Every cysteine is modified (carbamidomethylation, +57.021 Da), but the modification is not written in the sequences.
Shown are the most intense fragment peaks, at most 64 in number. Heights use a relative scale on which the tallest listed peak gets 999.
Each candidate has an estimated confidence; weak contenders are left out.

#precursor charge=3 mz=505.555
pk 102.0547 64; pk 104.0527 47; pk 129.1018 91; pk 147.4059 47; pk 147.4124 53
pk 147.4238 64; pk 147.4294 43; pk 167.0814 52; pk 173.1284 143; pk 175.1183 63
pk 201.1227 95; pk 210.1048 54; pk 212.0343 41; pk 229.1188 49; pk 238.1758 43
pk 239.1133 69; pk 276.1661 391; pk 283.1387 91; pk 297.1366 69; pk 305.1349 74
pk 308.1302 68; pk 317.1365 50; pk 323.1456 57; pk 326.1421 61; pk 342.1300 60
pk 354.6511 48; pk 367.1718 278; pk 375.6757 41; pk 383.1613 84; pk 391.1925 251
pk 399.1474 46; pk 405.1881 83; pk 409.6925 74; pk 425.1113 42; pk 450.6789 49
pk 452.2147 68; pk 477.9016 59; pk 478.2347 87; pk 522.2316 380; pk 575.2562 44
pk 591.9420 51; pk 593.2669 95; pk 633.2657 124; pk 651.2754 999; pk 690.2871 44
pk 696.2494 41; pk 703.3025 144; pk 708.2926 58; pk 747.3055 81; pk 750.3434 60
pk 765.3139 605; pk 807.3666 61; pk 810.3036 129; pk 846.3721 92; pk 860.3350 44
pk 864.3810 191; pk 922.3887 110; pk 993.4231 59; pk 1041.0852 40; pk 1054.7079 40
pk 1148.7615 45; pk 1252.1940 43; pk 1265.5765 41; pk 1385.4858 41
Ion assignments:
175.1183	y1 +R
276.1661	y2 +T
391.1925	y3 +D
522.2316	y4 +M
651.2754	y5 +E
326.1421	y5(2+)
750.3434	y6 +V
375.6757	y6(2+)
807.3666	y7 +G
922.3887	y8 +D
239.1133	b2 +HT
367.1718	b3 +Q
593.2669	b5 +PE
297.1366	b5(2+)
708.2926	b6 +D
354.6511	b6(2+)
765.3139	b7 +G
383.1613	b7(2+)
864.3810	b8 +V
993.4231	b9 +E
633.2657	y5-H2O
317.1365	y5-H2O(2+)
575.2562	b5-H2O
690.2871	b6-H2O
747.3055	b7-H2O
846.3721	b8-H2O
201.1227	int VE-CO
229.1188	int VE
342.1300	int PED
399.1474	int PEDG
102.0547	imm. E
104.0527	imm. M
Interpretation: HTQPEDGVEMDTR
Match confidence: 99%
Modifications: none | Elemental formula: C60H95N19O25S | Theoretical neutral mass: 1513.6467 Da | Matched intensity: 70% | Cleavages seen: 10 of 12

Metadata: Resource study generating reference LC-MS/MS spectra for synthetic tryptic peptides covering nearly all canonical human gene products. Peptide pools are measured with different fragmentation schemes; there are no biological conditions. Conditions of this sample: run type: standard. Note that fragmentation was by HCD. Sample: chemically synthesised peptides.